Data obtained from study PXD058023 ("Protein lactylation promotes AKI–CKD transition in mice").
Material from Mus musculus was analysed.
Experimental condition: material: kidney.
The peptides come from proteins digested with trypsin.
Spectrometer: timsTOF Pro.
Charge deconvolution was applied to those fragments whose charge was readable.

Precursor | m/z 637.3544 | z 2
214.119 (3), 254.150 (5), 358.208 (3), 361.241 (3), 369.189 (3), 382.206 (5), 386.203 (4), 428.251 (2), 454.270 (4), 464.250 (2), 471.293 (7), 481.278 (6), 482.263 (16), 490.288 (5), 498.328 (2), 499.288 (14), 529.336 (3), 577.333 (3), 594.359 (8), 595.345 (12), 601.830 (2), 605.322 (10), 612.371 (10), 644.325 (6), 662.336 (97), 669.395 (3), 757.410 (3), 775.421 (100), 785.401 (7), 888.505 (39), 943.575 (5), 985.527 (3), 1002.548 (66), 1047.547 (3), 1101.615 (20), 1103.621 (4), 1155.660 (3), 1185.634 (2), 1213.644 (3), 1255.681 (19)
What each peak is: 214.119 -> int. VN | 254.150 -> b3-H2O | 358.208 -> a4 | 361.241 -> y2 | 386.203 -> b4 | 428.251 -> int. TVNL | 471.293 -> a5 | 481.278 -> b5-H2O | 482.263 -> b5-NH3 | 490.288 -> y3 | 499.288 -> b5 | 594.359 -> b6-H2O | 595.345 -> b6-NH3 | 601.830 -> y10++ | 612.371 -> b6 | 644.325 -> y5-H2O | 662.336 -> y5 | 669.395 -> b7 | 757.410 -> y6-H2O | 775.421 -> y6 | 888.505 -> y7 | 985.527 -> y8-NH3 | 1002.548 -> y8 | 1101.615 -> y9 | 1185.634 -> y10-NH3
Rank 1: ATVNLLGDEK[hydroxyisobutyryl]K
Reliability: 90%
Next best: n/a
Calculated monoisotopic mass: 1272.6925 Da | Matched intensity: 85% | Bonds covered: 9 of 10 | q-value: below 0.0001 | Organism: Mus musculus | Neutral mass: 1272.694 Da | Residues the ladder does not order: K10-K11